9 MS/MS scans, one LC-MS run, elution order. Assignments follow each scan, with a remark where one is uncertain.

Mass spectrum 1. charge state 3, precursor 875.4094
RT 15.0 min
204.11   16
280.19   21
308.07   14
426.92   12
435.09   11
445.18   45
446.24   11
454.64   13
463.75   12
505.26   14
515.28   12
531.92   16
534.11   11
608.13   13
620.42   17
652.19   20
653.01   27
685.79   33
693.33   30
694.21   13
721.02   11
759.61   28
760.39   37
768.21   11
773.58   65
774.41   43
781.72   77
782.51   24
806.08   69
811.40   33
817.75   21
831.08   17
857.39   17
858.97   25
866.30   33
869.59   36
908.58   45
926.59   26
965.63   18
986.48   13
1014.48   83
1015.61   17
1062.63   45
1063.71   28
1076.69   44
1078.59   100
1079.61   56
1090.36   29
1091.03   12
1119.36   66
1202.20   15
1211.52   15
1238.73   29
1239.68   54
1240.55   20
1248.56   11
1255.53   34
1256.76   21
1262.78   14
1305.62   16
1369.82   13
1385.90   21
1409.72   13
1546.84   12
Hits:
1. GDRGENGSP(ox)GAPGAP(ox)GHP(ox)GPP(ox)GPVGPSGK | 45%
2. GDRGENGSP(ox)GAP(ox)GAP(ox)GHPGPP(ox)GPVGPSGK | 20%
The doubt is over which residue is modified.
Matched peaks (best match):
- 1078.59: y12
- 1014.48: b11
- 806.08: y18 2+
- 1119.36: b25 2+
- 773.58: b8 or b17 2+
- 1079.61: y12 M+1
- 1239.68: b28 2+ or b14
- 908.58: y10
- 445.18: y5
- 869.59: p-H2O 3+
- 811.40: y9
- 693.33: y15 2+
- 1090.36: b24 2+
- 926.59: y21 2+
- 858.97: b19 2+
- 1385.90: y15
- 965.63: y11
- 620.42: b14 2+
- 1015.61: b11 M+1
- 204.11: y2
- 1202.20: b27-H2O 2+
- 986.48: a11
- 1409.72: b16
- 1546.84: b17
- 515.28: b5
- 446.24: y5 M+1

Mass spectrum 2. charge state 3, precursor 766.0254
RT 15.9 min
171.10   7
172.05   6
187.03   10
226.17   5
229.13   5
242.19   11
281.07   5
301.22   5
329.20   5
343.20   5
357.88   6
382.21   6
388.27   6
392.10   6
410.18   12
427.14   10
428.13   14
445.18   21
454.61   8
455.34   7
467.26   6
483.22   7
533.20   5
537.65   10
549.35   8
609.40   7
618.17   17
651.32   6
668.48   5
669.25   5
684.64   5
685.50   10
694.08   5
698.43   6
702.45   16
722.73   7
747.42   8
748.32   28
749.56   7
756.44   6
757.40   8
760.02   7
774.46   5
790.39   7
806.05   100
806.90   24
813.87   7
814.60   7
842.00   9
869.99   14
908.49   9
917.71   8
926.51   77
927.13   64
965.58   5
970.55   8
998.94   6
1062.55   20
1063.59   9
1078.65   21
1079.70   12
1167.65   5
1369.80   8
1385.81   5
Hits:
1. GENGSP(ox)GAP(ox)GAP(ox)GHPGPP(ox)GPVGPSGK | 40%
2. GENGSP(ox)GAP(ox)GAPGHP(ox)GPP(ox)GPVGPSGK | 20%
3. GENGSP(ox)GAPGAP(ox)GHP(ox)GPP(ox)GPVGPSGK | 5%
The doubt is over which residue is modified.
Matched peaks (best match):
- 806.05: y18 2+
- 926.51: b21 2+ or y21 2+
- 445.18: y5 or b5
- 1062.55: y12
- 618.17: y21 3+ or b14 2+
- 428.13: b5-NH3 or y5-NH3
- 869.99: y20 2+
- 427.14: b5-H2O or y5-H2O
- 537.65: y18 3+
- 187.03: b2
- 685.50: y15 2+
- 908.49: y10
- 1063.59: y12 M+1
- 454.61: y10 2+
- 1369.80: y15
- 549.35: b13 2+
- 483.22: y11 2+
- 698.43: y8
- 388.27: y4
- 301.22: b3
- 965.58: y11

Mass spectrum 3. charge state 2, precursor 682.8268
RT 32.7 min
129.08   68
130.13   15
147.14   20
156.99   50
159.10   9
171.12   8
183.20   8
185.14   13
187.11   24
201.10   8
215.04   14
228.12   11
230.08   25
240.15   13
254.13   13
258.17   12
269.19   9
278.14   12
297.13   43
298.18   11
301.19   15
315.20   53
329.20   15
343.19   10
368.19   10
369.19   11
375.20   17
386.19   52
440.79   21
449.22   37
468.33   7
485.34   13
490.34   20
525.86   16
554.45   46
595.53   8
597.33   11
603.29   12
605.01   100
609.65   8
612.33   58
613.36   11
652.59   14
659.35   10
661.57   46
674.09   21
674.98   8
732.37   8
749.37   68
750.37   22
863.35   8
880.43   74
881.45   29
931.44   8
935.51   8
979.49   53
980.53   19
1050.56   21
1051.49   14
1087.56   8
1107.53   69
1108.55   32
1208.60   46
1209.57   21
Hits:
1. (carb)-LTGAVMHYGNMK | 90%
PTMs: carbamylation on the N-terminus
Formula: C58H93N17O17S2
Precursor mass error: +1.0 ppm
Matched intensity: 79%
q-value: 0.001
Residues whose order the peaks leave open: G9-N10
Matched peaks:
- 605.01: y11 2+
- 880.43: y7
- 1107.53: y10
- 749.37: y6
- 129.08: a1
- 612.33: y5
- 979.49: y8
- 315.20: b3
- 386.19: b4
- 156.99: b1
- 554.45: y10 2+
- 1208.60: y11
- 297.13: b3-H2O
- 449.22: y4
- 1108.55: y10 M+1
- 881.45: y7 M+1
- 230.08: a2
- 750.37: y6 M+1
- 1050.56: y9
- 440.79: y7 2+
- 674.09: p-H2O 2+
- 1209.57: y11 M+1
- 147.14: y1
- 490.34: y8 2+
- 980.53: y8 M+1
- 375.20: y3-NH3 or y6 2+
- 525.86: y9 2+
- 1051.49: y9 M+1
- 485.34: b5
- 240.15: b2-H2O
- 278.14: y2
- 258.17: b2
- 613.36: y5 M+1
- 368.19: b4-H2O
- 863.35: y7-NH3
- 1087.56: b10
- 732.37: y6-NH3
- 468.33: b5-NH3

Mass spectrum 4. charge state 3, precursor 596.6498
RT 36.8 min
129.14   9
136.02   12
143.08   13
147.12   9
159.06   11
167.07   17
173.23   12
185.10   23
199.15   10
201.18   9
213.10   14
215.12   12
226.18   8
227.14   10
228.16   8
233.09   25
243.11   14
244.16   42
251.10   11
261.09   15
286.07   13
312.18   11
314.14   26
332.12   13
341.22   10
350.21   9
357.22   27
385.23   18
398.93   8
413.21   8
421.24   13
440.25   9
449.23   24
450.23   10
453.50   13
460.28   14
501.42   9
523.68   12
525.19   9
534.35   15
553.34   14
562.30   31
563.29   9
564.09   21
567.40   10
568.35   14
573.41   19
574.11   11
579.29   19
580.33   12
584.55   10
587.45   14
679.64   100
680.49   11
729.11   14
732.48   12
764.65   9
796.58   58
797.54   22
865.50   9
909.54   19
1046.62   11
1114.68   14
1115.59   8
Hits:
1. EMAVPDVHLPDVQLPK | 99%
PTMs: none
Formula: C80H130N20O24S
Precursor mass error: -0.7 ppm
Matched intensity: 47%
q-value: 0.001
From protein: Periaxin (Prx, O55103)
Specificity: one end was not made by the enzyme
Residues whose order the peaks leave open: E1-M2, P5-D6, P10-Q13
Matched peaks:
- 679.64: y12 2+
- 796.58: y7
- 244.16: y2
- 357.22: y3
- 314.14: b3-H2O
- 233.09: a2
- 797.54: y7 M+1
- 573.41: y10 2+
- 909.54: y8
- 261.09: b2
- 729.11: y13 2+
- 243.11: b2-H2O or y4 2+
- 332.12: b3
- 1046.62: y9
- 567.40: y5-NH3
- 227.14: y2-NH3
- 147.12: y1
- 440.25: b8 2+
- 764.65: y14 2+
- 129.14: y1-H2O
- 226.18: y2-H2O
- 398.93: y7 2+
- 413.21: b4-H2O

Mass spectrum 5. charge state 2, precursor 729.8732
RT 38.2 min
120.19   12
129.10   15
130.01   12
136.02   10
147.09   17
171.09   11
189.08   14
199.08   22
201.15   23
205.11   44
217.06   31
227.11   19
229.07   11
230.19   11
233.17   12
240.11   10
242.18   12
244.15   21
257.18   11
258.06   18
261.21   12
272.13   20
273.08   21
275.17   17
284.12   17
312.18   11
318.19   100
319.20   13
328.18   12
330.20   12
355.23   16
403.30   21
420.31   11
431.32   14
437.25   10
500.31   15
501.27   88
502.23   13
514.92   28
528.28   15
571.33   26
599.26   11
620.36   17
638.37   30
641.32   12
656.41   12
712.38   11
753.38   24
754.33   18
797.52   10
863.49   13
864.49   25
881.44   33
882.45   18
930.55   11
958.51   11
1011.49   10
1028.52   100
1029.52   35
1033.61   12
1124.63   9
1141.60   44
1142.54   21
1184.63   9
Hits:
1. FGLLFQDHPEQK | 99%
PTMs: none
Formula: C68H99N17O19
Precursor mass error: +1.1 ppm
Matched intensity: 58%
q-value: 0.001
From protein: Band 4.1-like protein 2 (Epb41l2, O70318)
Residues: 252-263
Specificity: one end was not made by the enzyme
Residues whose order the peaks leave open: P9-E10
Matched peaks:
- 318.19: b3
- 1028.52: y8
- 501.27: y4
- 205.11: b2
- 1141.60: y9
- 1029.52: y8 M+1
- 881.44: y7
- 638.37: y5
- 514.92: y8 2+
- 571.33: y9 2+
- 753.38: y6
- 1142.54: y9 M+1
- 403.30: a4
- 882.45: y7 M+1
- 147.09: y1
- 620.36: y5-H2O
- 275.17: y2
- 129.10: y1-H2O
- 431.32: b4
- 502.23: y4 M+1
- 656.41: y11 2+
- 930.55: a8
- 958.51: b8
- 257.18: y2-H2O
- 1011.49: y8-NH3
- 1184.63: b10

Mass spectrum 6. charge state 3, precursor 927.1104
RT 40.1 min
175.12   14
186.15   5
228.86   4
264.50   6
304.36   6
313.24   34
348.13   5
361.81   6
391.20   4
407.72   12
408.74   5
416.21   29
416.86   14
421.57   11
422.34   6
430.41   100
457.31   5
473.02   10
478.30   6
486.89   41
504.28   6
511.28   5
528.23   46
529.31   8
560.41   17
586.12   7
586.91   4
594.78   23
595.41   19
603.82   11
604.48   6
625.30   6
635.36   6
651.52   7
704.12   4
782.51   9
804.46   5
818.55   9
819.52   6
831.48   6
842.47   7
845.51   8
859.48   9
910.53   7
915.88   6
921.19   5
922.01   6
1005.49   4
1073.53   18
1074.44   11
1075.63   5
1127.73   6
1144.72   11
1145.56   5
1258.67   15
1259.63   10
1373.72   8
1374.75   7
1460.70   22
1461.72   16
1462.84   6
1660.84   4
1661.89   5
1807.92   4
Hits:
1. (carb)-RQEAPPHIFSISDNAYQFMLTDR | 85%
PTMs: carbamylation on the N-terminus
Formula: C122H183N35O38S
Precursor mass error: -3.2 ppm
Matched intensity: 68%
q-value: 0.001
Residues whose order the peaks leave open: R1-E3, T21-D22
Matched peaks:
- 430.41: b7 2+
- 528.23: b4
- 486.89: b8 2+
- 313.24: b5 2+
- 1460.70: y12
- 1073.53: y8
- 560.41: b9 2+
- 1461.72: y12 M+1
- 1258.67: y10
- 175.12: y1
- 1144.72: y9
- 603.82: b10 2+
- 1074.44: y8 M+1
- 1259.63: y10 M+1
- 782.51: y6
- 859.48: b7
- 818.55: b14 2+
- 529.31: b4 M+1
- 1373.72: y11
- 910.53: y7
- 651.52: b11-H2O 2+
- 842.47: b7-NH3
- 1374.75: y11 M+1
- 361.81: b6 2+
- 504.28: y4
- 635.36: y5
- 625.30: b5
- 1145.56: y9 M+1
- 511.28: b4-NH3
- 1661.89: y14 M+1
- 457.31: b3
- 921.19: p-H2O 3+
- 704.12: b12 2+
- 1807.92: y15
- 391.20: y3
- 1660.84: y14

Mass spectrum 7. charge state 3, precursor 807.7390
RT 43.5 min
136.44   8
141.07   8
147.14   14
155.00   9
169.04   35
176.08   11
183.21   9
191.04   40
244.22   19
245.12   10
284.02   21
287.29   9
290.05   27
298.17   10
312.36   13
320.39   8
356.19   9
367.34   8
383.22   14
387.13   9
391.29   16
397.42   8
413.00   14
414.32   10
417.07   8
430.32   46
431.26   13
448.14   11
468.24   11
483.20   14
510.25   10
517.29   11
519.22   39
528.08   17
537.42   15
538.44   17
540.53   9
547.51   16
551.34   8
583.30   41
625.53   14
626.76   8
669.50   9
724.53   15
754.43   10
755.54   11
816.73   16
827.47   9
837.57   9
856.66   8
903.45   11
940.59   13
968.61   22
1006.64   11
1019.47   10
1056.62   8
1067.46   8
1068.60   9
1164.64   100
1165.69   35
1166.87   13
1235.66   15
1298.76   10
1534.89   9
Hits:
1. (carb)-M(ox)VTGALGTPADLAPVDVEFSFPK | 90%
PTMs: carbamylation on the N-terminus and oxidation on M1
Formula: C109H169N25O35S
Precursor mass error: +0.7 ppm
Matched intensity: 45%
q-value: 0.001
From protein: Periaxin (Prx, O55103)
Residues: 140-162
Residues whose order the peaks leave open: T3-G4, L6-T8, A10-D11, D16-V17, E18-S20
Matched peaks:
- 1164.64: y10
- 583.30: y10 2+
- 191.04: b1
- 519.22: b5
- 1165.69: y10 M+1
- 290.05: b2
- 968.61: y8
- 244.22: y2
- 816.73: y15 2+
- 391.29: y3
- 1235.66: y11
- 537.42: b11 2+
- 147.14: y1
- 940.59: b10-H2O
- 448.14: b4
- 754.43: y6
- 1534.89: y14
- 1067.46: y9

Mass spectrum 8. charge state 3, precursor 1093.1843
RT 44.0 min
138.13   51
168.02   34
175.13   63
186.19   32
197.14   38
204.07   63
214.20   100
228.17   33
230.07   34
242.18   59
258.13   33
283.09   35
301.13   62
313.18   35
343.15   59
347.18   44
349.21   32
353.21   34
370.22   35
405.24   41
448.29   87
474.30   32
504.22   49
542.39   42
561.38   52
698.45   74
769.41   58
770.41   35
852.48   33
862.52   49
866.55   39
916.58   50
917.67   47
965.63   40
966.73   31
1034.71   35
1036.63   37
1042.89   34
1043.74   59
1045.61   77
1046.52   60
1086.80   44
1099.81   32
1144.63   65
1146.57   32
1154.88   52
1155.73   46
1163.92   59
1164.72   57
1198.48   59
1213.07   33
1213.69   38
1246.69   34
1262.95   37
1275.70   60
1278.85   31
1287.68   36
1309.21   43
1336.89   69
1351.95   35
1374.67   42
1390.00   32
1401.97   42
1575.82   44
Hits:
1. VNSFQEFVQIFSQFGNEMVEFAHLTGDR at M+1 | 90%
PTMs: none
Formula: C148H214N38O45S
Matched intensity: 38%
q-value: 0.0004
From protein: Alpha-catulin (Ctnnal1, O88327)
Residues: 183-210
Residues whose order the peaks leave open: V1-N2, F4-F7, I10-F14, G15-E17, L24-T25, G26-D27
Matched peaks:
- 214.20: b2
- 448.29: y4 or b4
- 1045.61: y9
- 698.45: y6
- 1144.63: y10
- 175.13: y1
- 301.13: b3
- 1275.70: y11
- 1046.52: y9 M+1
- 1163.92: y20 2+
- 769.41: y7
- 561.38: y5
- 916.58: y8
- 347.18: y3
- 1575.82: y14
- 770.41: y7 M+1
- 852.48: b7
- 1213.07: y21 2+
- 186.19: a2
- 1099.81: y19 2+

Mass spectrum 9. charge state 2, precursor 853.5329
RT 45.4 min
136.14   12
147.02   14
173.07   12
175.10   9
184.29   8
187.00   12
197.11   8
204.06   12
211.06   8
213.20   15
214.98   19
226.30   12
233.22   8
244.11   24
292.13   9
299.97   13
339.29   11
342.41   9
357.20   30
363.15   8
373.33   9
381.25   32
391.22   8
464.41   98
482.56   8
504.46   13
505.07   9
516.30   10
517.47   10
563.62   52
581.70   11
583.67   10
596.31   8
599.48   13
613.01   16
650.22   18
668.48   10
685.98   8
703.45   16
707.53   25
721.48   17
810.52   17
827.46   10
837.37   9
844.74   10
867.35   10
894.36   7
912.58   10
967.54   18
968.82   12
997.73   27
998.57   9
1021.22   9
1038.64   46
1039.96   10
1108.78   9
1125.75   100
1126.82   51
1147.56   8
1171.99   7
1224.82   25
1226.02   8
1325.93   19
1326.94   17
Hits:
1. (myr)-GLTVSALFSRIFGK | 85%
PTMs: myristoylation on the N-terminus
Formula: C84H140N18O19
Precursor mass error: -1.7 ppm
Matched intensity: 54%
From protein: ADP-ribosylation factor 5 (Arf5, P84084)
Residues: 2-15
Residues whose order the peaks leave open: G1-L2, L7-F8, S9-R10, I11-F12
Matched peaks:
- 1125.75: y10
- 464.41: y4
- 563.62: y10 2+ or b4-H2O
- 1126.82: y10 M+1
- 1038.64: y9
- 381.25: b2
- 707.53: y6
- 1224.82: y11
- 1325.93: y12
- 967.54: y8
- 721.48: b6-H2O
- 1326.94: y12 M+1
- 613.01: y11 2+ or b10-H2O 2+
- 147.02: y1
- 204.06: y2
- 581.70: b4
- 844.74: p-H2O 2+
- 668.48: b5
- 1108.78: y10-NH3
- 482.56: b3
- 1226.02: y11 M+1

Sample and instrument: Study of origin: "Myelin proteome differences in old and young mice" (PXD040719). The sample under study is from Mus musculus. The digestion used trypsin. These are HCD spectra acquired on Orbitrap Fusion Lumos. Expect fragment mass errors of up to 0.5 m/z.